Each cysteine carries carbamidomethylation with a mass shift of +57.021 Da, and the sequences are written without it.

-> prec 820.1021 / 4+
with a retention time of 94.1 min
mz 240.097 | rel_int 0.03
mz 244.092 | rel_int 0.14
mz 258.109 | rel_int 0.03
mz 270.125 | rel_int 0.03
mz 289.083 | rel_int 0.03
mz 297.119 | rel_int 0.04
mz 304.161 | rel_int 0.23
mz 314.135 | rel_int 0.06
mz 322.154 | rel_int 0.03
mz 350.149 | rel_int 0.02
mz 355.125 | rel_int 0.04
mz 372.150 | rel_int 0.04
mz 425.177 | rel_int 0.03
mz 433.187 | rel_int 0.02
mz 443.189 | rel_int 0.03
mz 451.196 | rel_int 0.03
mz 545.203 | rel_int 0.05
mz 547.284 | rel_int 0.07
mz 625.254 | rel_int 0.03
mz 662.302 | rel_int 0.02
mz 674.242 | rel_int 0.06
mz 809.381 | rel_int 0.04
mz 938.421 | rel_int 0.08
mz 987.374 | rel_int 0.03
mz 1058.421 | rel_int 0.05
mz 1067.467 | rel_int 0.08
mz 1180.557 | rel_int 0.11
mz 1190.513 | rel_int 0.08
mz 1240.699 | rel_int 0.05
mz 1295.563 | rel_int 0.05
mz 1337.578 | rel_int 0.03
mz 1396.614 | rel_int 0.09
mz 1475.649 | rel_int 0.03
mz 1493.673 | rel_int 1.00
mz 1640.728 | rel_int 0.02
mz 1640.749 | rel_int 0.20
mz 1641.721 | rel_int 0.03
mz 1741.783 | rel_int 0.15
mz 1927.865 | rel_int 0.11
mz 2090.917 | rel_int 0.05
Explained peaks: 304.161 y2; 547.284 y4; 662.302 y5; 809.381 y6; 938.421 y7; 1067.467 y8; 1180.557 y9; 1295.563 y10; 1396.614 y11; 1493.673 y12; 1640.749 y13; 1741.783 y14; 1927.865 y15; 2090.917 y16; 289.083 b2; 545.203 b4; 674.242 b5; 987.374 b8; 1058.421 b9; 1475.649 y12-H2O; 240.097 int QE-H2O; 244.092 int DQ; 258.109 int QE; 314.135 int PTD; 322.154 int YW-CO; 350.149 int YW; 372.150 int DQQ; 433.187 int YWT-H2O; 443.189 int QQEG; 451.196 int YWT
Assignment: (+42.01)-MDQQEGQQAEYWTFPTDLEEFDKDER
Estimated confidence: very high
Next best: none
PTMs: acetylation on the N-terminus | Chemical formula: C142H201N35O53S | Calculated monoisotopic mass: 3276.3830 Da | Error: -1.1 ppm | Share of listed intensity explained: 89% | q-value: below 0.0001 | Protein match: RRM domain-containing protein (SMACR_05729, A0A8S8ZG48) | Residues: 1-26 | Organism: Sordaria macrospora | Neutral mass: 3276.379 Da

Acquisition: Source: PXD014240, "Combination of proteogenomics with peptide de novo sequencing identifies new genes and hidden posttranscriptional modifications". The sample was taken from Sordaria macrospora. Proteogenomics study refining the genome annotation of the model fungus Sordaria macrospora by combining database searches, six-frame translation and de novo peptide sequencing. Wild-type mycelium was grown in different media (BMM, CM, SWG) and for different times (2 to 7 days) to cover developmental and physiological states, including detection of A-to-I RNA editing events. Sample details: strain: R19027 (wild type); genotype: wild type; genome: PRJNA391581; material: mycelium; time: 7 days; medium: BMM liquid medium; method: trypsin digestion, pH 8. The proteins underwent trypsin digestion.